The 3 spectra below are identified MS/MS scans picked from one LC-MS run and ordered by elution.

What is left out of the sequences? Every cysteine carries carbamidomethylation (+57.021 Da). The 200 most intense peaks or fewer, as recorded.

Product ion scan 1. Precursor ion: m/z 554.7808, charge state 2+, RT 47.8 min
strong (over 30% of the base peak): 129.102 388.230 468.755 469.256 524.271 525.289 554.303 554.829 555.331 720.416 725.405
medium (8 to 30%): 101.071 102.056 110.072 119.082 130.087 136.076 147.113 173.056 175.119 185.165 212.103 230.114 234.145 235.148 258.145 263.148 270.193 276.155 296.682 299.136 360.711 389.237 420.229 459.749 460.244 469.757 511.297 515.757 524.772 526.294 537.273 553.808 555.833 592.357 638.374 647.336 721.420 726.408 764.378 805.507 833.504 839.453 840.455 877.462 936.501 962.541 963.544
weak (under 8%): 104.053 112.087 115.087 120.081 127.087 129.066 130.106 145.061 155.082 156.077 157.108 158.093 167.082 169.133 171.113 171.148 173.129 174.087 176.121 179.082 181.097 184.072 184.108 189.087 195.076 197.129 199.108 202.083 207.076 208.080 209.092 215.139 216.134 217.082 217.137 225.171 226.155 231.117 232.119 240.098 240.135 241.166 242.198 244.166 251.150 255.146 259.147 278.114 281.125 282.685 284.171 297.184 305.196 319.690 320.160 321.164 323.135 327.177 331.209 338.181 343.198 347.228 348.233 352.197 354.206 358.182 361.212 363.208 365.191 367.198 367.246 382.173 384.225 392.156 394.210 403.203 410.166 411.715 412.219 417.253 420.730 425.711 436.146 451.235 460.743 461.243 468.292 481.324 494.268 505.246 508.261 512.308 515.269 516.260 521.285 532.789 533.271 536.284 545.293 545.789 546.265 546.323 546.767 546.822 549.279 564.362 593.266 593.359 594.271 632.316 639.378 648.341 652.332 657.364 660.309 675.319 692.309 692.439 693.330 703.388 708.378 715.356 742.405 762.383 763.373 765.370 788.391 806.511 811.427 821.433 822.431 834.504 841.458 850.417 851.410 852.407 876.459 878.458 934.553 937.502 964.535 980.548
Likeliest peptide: (+43.01)-EPNSLHGGVR (prob. 99%)
Modified residues: carbamylation on the N-terminus; Calculated monoisotopic mass: 1107.5421 Da; Error: +4.4 ppm; Cleavages seen: 8 of 9; Precursor neutral mass: 1107.547 Da; Stretches of unproven order: G8-V9
What each peak is: 102.056: immonium E | 110.072: immonium H | 112.087: immonium R-NH3 | 145.061: a1 | 157.108: y1-H2O | 158.093: y1-NH3 | 173.056: b1 | 175.119: y1 | 176.121: y1 M+1 | 263.148: y5^2 | 281.125: int(PNS-H2O) | 299.136: int(PNS) | 319.690: y6^2 | 331.209: y3 | 338.181: int(SLH) | 363.208: y7^2 | 365.191: int(LHGG) | 388.230: y4 | 389.237: y4 M+1 | 411.715: y8-NH3^2 | 412.219: int(PNSL) | 420.229: y8^2 | 420.730: y8^2 M+1 | 459.749: y9-H2O^2 | 460.244: y9-NH3^2 | 460.743: y9-NH3^2 M+1 | 461.243: y9-NH3^2 M+2 | 468.755: y9^2 | 469.256: y9^2 M+1 | 469.757: y9^2 M+2 | 508.261: y5-NH3 | 525.289: y5 | 526.294: y5 M+1 | 546.265: precursor-NH3^2 | 546.767: precursor-NH3^2 M+1 | 549.279: int(PNSLH) | 638.374: y6 | 639.378: y6 M+1 | 708.378: y7-NH3 | 725.405: y7 | 726.408: y7 M+1 | 821.433: y8-H2O | 839.453: y8 | 840.455: y8 M+1 | 841.458: y8 M+2 | 936.501: y9 | 937.502: y9 M+1

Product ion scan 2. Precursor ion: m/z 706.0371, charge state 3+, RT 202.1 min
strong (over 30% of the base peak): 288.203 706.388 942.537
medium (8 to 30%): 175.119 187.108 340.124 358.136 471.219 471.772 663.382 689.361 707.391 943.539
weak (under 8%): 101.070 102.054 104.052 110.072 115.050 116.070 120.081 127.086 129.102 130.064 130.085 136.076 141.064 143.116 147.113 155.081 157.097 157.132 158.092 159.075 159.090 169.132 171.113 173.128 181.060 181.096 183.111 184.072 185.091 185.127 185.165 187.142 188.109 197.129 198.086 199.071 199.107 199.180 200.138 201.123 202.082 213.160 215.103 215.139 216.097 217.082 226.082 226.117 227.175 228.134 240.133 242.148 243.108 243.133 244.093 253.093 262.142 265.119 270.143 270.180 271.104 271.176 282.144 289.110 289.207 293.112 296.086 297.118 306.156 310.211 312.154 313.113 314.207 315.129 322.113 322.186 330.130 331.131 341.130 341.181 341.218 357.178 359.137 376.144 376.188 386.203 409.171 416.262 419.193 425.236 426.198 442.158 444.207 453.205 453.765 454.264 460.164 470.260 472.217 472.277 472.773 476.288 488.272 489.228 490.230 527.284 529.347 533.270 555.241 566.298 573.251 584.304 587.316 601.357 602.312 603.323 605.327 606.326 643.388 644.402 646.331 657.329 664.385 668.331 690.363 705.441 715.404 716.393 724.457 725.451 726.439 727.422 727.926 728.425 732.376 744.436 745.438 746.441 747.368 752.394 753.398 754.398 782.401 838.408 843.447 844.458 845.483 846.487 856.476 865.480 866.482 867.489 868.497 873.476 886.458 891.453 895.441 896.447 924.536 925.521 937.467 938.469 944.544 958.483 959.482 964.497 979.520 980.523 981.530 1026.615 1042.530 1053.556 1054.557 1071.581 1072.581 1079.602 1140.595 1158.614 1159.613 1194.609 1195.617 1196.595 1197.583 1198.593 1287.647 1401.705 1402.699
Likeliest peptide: (+42.01)-ASSSILIDESEPTTNIQIR (prob. 90%)
Modified residues: acetylation on the N-terminus; Calculated monoisotopic mass: 2115.0695 Da; Error: +9.4 ppm; Cleavages seen: 11 of 18; Precursor neutral mass: 2115.089 Da; Stretches of unproven order: A1-D8
What each peak is: 101.070: immonium Q | 102.054: immonium E | 158.092: y1-NH3 | 175.119: y1 | 271.176: y2-NH3 | 288.203: y2 | 289.207: y2 M+1 | 314.207: int(SIL) | 416.262: y3 | 471.772: y8^2 | 472.277: y8^2 M+1 | 527.284: y9-H2O^2 | 529.347: y4 | 643.388: y5 | 744.436: y6 | 745.438: y6 M+1 | 746.441: y6 M+2 | 845.483: y7 | 846.487: y7 M+1 | 942.537: y8 | 943.539: y8 M+1 | 944.544: y8 M+2 | 1071.581: y9 | 1072.581: y9 M+1 | 1140.595: y10-H2O | 1158.614: y10 | 1159.613: y10 M+1 | 1287.647: y11

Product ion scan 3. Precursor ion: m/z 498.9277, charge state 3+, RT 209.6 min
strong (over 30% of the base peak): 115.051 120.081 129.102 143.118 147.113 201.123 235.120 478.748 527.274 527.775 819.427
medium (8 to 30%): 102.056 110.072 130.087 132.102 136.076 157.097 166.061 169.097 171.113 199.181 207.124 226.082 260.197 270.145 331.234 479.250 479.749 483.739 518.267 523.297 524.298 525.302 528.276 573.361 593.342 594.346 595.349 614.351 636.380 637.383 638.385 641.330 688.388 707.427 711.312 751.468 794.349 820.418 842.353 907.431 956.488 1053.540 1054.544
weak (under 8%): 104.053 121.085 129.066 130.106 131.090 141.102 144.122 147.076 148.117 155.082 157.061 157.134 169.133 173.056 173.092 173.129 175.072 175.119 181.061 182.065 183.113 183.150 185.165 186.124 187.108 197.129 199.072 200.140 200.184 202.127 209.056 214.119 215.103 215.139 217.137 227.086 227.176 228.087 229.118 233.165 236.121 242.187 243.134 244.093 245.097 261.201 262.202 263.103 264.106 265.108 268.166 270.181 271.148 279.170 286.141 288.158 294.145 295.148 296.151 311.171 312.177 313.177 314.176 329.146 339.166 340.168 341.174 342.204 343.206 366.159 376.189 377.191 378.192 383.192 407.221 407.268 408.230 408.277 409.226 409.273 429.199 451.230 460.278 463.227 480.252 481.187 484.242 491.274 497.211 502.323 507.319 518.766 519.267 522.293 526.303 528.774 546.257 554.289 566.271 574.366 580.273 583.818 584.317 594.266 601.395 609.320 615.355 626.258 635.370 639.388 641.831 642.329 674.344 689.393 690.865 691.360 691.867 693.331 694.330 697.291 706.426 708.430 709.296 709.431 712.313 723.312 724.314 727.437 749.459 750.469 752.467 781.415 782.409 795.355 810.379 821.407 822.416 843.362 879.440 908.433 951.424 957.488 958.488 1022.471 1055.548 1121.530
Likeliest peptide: (+43.01)-AVDIPHMDIEALK (prob. 99%)
Modified residues: carbamylation on the N-terminus; Calculated monoisotopic mass: 1493.7548 Da; Error: +4.3 ppm; Cleavages seen: 12 of 12; Precursor neutral mass: 1493.761 Da; Stretches of unproven order: none
What each peak is: 102.056: immonium E | 104.053: immonium M | 110.072: immonium H | 115.051: b1 | 129.102: y1-H2O | 130.087: y1-NH3 | 130.106: y1-H2O M+1 | 131.090: y1-NH3 M+1 | 147.113: y1 | 148.117: y1 M+1 | 186.124: a2 | 214.119: b2 | 242.187: y2-H2O | 260.197: y2 | 261.201: y2 M+1 | 329.146: b3 | 331.234: y3 | 366.159: int(PHM) | 429.199: int(DIEA) | 460.278: y4 | 463.227: int(DIPH) | 478.748: y8^2 | 479.250: y8^2 M+1 | 479.749: y8^2 M+2 | 480.252: y8^2 M+3 | 481.187: int(PHMD) | 518.267: y9-H2O^2 | 518.766: y9-H2O^2 M+1 | 519.267: y9-H2O^2 M+2 | 527.274: y9^2 | 527.775: y9^2 M+1 | 528.276: y9^2 M+2 | 528.774: y9^2 M+3 | 573.361: y5 | 574.366: y5 M+1 | 583.818: y10^2 | 584.317: y10^2 M+1 | 641.330: y11^2 | 641.831: y11^2 M+1 | 642.329: y11^2 M+2 | 688.388: y6 | 689.393: y6 M+1 | 690.865: y12^2 | 723.312: int(PHMDIE) | 724.314: int(PHMDIE) M+1 | 819.427: y7 | 956.488: y8 | 957.488: y8 M+1 | 958.488: y8 M+2 | 1053.540: y9 | 1054.544: y9 M+1 | 1055.548: y9 M+2

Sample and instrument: The specimen is from Homo sapiens. Digestion protease: trypsin. Fragment ions were generated by HCD.